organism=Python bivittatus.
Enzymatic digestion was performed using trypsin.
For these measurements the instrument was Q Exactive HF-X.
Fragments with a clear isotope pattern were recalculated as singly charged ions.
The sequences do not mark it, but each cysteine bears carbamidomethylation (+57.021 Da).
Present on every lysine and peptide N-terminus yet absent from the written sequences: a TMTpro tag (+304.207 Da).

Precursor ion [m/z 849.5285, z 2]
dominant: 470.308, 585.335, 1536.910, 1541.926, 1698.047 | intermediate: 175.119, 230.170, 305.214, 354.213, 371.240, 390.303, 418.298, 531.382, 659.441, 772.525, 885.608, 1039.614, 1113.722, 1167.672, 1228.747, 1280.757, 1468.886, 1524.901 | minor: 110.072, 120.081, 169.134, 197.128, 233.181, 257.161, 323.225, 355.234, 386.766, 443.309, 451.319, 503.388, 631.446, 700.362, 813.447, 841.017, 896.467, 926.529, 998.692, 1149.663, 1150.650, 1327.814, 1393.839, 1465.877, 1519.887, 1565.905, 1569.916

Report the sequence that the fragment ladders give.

The precursor at m/z 849.5285 with charge 2+ has a neutral mass of 1697.042 Da.

Series: y; read from: C-terminus; start: water plus a proton (19.018):
y1 175.119: +156.101 = R
y3 371.240: +196.121 = a gap that may be P + V (this step gives no order)
y4 470.308: +99.068 = V
y5 585.335: +115.027 = D
y6 700.362: +115.027 = D
y7 813.447: +113.085 = L/I
y8 926.529: +113.082 = L/I
y9 1039.614: +113.085 = L/I
y10 1167.672: +128.058 = Q
y11 1280.757: +113.085 = L/I
Final y -> MH+: 417.29 = L/I with the terminal +304.21

We read the b series from the N-terminus, starting from a proton (1.007):
b1 418.298: +417.291 = L/I with the terminal +304.21
b2 531.382: +113.084 = L/I
b3 659.441: +128.059 = Q
b4 772.525: +113.084 = L/I
b5 885.608: +113.083 = L/I
b6 998.692: +113.084 = L/I
b7 1113.722: +115.030 = D
b8 1228.747: +115.025 = D
b9 1327.814: +99.067 = V
Last b ion to whole peptide (MH+, less water): 352.23 = a gap, not read here

Partial sequence: LLQLLLDDV[196.121 Da]R. L = Leu or Ile.

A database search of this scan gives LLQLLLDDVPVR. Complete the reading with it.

196.121: PV, 196.121 by calculation
Its calculated mass is 1697.041 Da, and the precursor gives 1697.042.

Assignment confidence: very high
What each peak is: 1698.047: prec, 470.308: y4, 585.335: y5, 418.298: b1, 659.441: b3, 1228.747: b8, 1280.757: y11, 371.240: y3, 772.525: b4, 531.382: b2, 175.119: y1, 1167.672: y10, 354.213: y3-17, 885.608: b5, 1039.614: y9, 305.214: intact tag, 1113.722: b7, 390.303: a1, 926.529: y8, 813.447: y7, 998.692: b6, 1327.814: b9, 197.128: internal-VP, 700.362: y6, 169.134: internal-VP-28, 1150.650: y10-17, 1149.663: y10-18, 631.446: a3, 355.234: internal-LQL, 257.161: y2-17, 503.388: a2, 841.017: prec-17^2+